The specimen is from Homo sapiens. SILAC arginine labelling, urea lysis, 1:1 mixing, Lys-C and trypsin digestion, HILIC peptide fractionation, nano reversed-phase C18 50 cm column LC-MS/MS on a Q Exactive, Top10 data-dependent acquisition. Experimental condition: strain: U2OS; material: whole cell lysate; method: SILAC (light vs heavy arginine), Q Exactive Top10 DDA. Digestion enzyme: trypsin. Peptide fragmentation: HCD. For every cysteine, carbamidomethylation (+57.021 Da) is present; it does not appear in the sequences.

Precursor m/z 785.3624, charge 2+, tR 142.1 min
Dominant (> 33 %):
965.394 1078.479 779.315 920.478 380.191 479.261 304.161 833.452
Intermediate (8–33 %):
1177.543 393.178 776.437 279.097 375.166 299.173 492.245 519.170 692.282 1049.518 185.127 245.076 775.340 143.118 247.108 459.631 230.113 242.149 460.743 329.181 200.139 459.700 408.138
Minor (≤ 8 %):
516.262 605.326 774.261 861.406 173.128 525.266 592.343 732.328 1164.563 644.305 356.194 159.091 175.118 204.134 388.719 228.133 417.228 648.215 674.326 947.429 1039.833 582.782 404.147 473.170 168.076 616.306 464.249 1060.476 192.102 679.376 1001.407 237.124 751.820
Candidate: YTQVLWSGSEDQ[+0.9840]R - 99%
PTMs: deamidation on Q12
Calculated monoisotopic mass: 1568.7107 Da
Precursor error: -0.3 ppm
Ions assigned: 159.091 immonium W; 175.118 y1+; 200.139 internal-QV-CO; 228.133 internal-QV; 230.113 internal-TQ; 237.124 a2+; 245.076 internal-ED; 247.108 b2-H2O+; 304.161 y2+; 329.181 internal-TQV; 375.166 b3-H2O+; 393.178 b3+; 464.249 a4+; 492.245 b4+; 605.326 b5+; 644.305 y11-H2O++; 692.282 y6+; 779.315 y7+; 861.406 b7-NH3+; 965.394 y8+; 1060.476 y9-H2O+; 1078.479 y9+; 1177.543 y10+